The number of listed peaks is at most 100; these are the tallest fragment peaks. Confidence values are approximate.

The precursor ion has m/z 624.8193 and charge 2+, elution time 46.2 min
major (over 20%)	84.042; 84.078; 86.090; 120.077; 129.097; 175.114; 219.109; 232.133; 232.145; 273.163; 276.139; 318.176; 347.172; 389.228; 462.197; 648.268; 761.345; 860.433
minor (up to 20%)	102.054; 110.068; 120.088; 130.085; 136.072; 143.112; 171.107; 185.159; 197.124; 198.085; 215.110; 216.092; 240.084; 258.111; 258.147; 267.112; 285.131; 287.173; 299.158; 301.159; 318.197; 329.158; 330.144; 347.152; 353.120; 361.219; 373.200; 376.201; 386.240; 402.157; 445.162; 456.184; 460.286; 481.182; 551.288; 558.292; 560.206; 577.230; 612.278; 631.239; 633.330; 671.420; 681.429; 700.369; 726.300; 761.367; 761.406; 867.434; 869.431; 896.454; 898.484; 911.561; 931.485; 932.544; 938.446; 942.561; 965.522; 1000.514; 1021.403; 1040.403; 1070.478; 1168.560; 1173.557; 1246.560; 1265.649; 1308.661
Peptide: GLFAVIADDN(+0.98)GR
Est. probability: 0.99
Modified residues: deamidation on N10
Chemical formula: C54H85N15O19
Calculated mass: 1247.6146 Da
Explained intensity: 33%
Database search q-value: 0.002
Protein match: Bifunctional DNA-directed RNA polymerase subunit beta-beta' (rpoBC, O25806)
Protein's organism: Helicobacter pylori
Precursor neutral mass: 1247.624 Da
Residues the ladder does not order: G1-L2
Peaks accounted for:
143.112 a2
171.107 b2
175.114 y1
215.110 y2-17
232.145 y2
318.176 b3
329.158 y3-18
330.144 y3-17
347.172 y3
389.228 b4
445.162 y4-17
462.197 y4
560.206 y5-17
577.230 y5
631.239 y6-17
648.268 y6
761.345 y7
860.433 y8
931.485 y9
1000.514 b10-17
1173.557 y11-18

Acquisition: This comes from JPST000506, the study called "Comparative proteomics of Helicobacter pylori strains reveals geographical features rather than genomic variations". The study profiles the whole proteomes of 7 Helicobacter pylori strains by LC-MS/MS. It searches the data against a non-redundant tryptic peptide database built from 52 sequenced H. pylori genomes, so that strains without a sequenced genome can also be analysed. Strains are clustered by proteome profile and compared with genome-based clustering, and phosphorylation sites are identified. Enzyme: trypsin.